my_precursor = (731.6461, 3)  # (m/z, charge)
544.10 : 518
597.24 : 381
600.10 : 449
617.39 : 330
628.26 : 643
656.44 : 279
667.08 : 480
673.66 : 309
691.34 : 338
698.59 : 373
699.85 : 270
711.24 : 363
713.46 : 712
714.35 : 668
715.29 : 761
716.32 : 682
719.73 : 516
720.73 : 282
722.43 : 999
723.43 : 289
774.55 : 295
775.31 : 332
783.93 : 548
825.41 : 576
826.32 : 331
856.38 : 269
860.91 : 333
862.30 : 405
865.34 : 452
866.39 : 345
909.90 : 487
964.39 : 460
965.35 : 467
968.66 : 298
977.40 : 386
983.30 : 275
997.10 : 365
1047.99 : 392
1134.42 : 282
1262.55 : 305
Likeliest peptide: NSDGAVTWDEYNIQM(+15.99)YDR
Match probability: 60%
Runners-up: none
Neutral mass: 2191.916 Da
Fragment annotation: 544.10 b6, 600.10 y4, 775.31 y11++, 825.41 y12++

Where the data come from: This one is from Mus musculus. Conditions of this sample: material: aortic arch; genotype: Ldlr knockout; medium: high-fat diet; time: 15 weeks of treatment; treatment: control antisense oligonucleotide (ASO-CT). Proteins were cut into peptides with trypsin. Data were collected with CID fragmentation on Orbitrap Fusion Lumos. Fragments were measured at unit resolution, so match them within 0.5 m/z.